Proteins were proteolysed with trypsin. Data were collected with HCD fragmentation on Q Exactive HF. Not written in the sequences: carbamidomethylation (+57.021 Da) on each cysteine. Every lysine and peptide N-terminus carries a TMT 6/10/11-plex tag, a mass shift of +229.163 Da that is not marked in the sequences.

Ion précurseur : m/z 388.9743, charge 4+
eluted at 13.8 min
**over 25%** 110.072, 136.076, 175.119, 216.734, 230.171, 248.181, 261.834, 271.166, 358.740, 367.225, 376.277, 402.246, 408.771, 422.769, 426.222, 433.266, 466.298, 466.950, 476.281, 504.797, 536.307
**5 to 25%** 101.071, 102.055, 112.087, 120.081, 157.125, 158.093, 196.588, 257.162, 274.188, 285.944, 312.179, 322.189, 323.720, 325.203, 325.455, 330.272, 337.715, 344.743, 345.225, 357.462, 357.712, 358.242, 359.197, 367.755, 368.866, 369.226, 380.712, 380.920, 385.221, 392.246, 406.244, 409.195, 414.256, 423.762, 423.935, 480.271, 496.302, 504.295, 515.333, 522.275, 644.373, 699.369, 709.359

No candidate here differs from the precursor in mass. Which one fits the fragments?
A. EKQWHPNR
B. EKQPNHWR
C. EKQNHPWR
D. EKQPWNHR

Choose D, EKQPWNHR. Matched b and y ions: 4 for A, 4 for B, 4 for C and 6 for D.

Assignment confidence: confident, 99%
Marked peaks:
175.119 → y1
312.179 → y2
426.222 → y3
709.359 → y5
358.740 → b2^2+
422.769 → b3^2+
158.093 → y1-17
409.195 → y3-17
414.256 → b3-17^2+
101.071 → immonium Q
102.055 → immonium E
110.072 → immonium H
112.087 → immonium R-17
230.171 → whole tag